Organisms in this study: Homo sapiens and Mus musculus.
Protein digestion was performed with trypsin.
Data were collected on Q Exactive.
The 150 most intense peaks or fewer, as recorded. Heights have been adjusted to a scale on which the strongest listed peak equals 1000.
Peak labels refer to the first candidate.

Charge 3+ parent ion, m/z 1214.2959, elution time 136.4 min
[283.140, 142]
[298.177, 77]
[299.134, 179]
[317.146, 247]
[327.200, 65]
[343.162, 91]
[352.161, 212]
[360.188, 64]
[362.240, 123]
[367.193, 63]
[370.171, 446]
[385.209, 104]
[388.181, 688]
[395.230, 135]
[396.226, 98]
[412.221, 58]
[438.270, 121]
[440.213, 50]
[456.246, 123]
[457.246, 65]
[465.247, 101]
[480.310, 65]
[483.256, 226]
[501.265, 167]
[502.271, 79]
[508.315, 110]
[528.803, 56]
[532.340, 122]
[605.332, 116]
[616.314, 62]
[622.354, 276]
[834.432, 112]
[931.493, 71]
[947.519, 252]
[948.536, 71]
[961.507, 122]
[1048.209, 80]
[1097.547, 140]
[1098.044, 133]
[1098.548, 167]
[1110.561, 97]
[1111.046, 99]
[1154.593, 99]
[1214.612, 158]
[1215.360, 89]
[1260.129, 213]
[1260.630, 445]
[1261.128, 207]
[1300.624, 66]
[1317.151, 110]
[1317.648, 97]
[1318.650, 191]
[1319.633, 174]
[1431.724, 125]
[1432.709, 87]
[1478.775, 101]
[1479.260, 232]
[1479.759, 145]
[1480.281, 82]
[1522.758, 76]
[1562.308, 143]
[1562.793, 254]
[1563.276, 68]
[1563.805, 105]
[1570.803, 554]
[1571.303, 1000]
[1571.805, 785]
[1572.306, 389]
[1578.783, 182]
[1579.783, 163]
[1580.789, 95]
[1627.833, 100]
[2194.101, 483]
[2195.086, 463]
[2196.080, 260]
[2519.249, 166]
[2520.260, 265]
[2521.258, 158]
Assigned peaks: y3 +SKK at 362.240; y5 +AV at 532.340; y8 +WQD at 961.507; y11 +NNE at 1318.650; y12 +I at 1431.724; y13 +F at 1578.783; y18 at 2194.101; y18^2 at 1097.547; y21 +PDI at 2519.249; y21^2 at 1260.129; y22^2 +N at 1317.151; y25^2 +PIL at 1478.775; y27^2 +PS at 1570.803; b4 at 317.146; b5 +A at 388.181; b6 +L at 501.265; y11-H2O at 1300.624; y27-NH3^2 at 1562.308; b4-H2O at 299.134; b5-H2O at 370.171; b6-H2O at 483.256; a5 at 360.188; int. LPS at 298.177; int. AAAL at 327.200; int. LPSP at 395.230; int. PILN at 438.270; int. LNPD at 440.213; int. PSPIL at 508.315; int. PSPILN at 622.354; b6 M+1 at 502.271; y18^2 M+1 at 1098.044; y18^2 M+2 at 1098.548; y21^2 M+1 at 1260.630; y21^2 M+2 at 1261.128; y22^2 M+1 at 1317.648; y27^2 M+1 at 1571.303; y27^2 M+2 at 1571.805; y27^2 M+3 at 1572.306; y13 M+1 at 1579.783; y13 M+2 at 1580.789; y18 M+1 at 2195.086; y18 M+2 at 2196.080; y21 M+1 at 2520.260; y21 M+2 at 2521.258
Sequence: SSAAALPSPILNPDIPYNQLFINNEWQDAVSKK 90%
Mods: none
Chemical formula: C165H254N42O51
Calculated mass: 3639.8573 Da
Precursor mass error: +2.3 ppm
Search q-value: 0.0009
Protein: Aldehyde dehydrogenase X, mitochondrial (ALDH1B1, P30837)
Residues: 20-52